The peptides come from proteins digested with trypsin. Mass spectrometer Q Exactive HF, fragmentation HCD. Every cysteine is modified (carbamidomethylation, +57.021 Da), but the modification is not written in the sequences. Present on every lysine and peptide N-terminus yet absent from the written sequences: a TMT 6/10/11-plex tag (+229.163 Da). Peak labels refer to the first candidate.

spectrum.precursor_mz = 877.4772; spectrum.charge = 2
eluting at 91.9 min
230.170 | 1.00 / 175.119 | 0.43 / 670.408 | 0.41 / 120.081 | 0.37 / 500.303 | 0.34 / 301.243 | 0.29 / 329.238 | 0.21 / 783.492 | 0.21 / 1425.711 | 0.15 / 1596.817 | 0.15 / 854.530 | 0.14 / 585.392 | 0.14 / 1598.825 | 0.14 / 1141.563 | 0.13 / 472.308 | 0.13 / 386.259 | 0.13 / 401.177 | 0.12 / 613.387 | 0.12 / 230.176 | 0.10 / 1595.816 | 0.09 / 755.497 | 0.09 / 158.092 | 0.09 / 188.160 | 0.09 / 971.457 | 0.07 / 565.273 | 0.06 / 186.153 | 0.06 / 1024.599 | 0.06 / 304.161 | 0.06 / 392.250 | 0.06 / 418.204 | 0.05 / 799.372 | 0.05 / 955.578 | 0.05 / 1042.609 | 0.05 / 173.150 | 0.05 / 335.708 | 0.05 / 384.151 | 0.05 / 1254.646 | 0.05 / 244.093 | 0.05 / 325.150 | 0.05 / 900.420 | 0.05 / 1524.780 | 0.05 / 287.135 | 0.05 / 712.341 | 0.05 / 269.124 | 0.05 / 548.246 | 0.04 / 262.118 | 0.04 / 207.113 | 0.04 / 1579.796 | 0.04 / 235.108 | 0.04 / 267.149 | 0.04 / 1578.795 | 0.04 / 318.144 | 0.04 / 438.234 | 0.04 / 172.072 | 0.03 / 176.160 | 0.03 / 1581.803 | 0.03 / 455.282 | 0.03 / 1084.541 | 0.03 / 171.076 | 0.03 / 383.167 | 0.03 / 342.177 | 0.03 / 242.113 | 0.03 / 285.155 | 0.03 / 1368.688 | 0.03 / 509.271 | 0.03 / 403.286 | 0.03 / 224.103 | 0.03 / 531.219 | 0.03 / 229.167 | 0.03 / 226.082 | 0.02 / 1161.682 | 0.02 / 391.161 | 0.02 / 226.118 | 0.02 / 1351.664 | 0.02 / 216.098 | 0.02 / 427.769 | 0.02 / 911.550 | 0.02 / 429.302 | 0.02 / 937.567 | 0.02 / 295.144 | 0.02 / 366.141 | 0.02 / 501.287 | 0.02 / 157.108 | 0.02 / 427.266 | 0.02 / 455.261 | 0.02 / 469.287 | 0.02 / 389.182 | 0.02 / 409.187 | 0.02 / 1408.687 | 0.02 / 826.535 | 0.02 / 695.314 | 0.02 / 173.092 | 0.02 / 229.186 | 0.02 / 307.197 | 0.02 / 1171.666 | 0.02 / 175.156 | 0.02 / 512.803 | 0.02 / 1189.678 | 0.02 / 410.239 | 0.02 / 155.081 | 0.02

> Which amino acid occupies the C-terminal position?
That is arginine (R).

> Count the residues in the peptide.
14 residues in total.

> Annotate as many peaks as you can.
175.119 → y1 +R
304.161 → y2 +E
418.204 → y3 +N
565.273 → y4 +F
712.341 → y5 +F
799.372 → y6 +S
900.420 → y7 +T
971.457 → y8 +A
1084.541 → y9 +L
1141.563 → y10 +G
1254.646 → y11 +L
1368.688 → y12 +N
1425.711 → y13 +G
329.238 → b1 +V
386.259 → b2 +G
500.303 → b3 +N
613.387 → b4 +L
670.408 → b5 +G
783.492 → b6 +L
854.530 → b7 +A
955.578 → b8 +T
1042.609 → b9 +S
1189.678 → b10 +F
157.108 → y1-H2O
158.092 → y1-NH3
287.135 → y2-NH3
401.177 → y3-NH3
548.246 → y4-NH3
695.314 → y5-NH3
1351.664 → y12-NH3
1408.687 → y13-NH3
937.567 → b8-H2O
1024.599 → b9-H2O
1171.666 → b10-H2O
301.243 → a1
472.308 → a3
585.392 → a4
755.497 → a6
826.535 → a7
1161.682 → a10
155.081 → internal AT-H2O
172.072 → internal GN
173.092 → internal AT
207.113 → internal SF-CO
216.098 → internal NE-CO
226.082 → internal NE-H2O
235.108 → internal SF
244.093 → internal NE
262.118 → internal FN
267.149 → internal FF-CO
285.155 → internal GNL
295.144 → internal FF
342.177 → internal GNLG
391.161 → internal FNE
409.187 → internal FFN
120.081 → imm. F
230.170 → whole tag

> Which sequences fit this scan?
VGNLGLATSFFNER
P(correct): 99%

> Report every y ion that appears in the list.
y1, y2, y3, y4, y5, y6, y7, y8, y9, y10, y11, y12 and y13.

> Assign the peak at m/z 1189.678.
m/z 1189.678 = b10; the first 10 residues (VGNLGLATSF), charge 1+.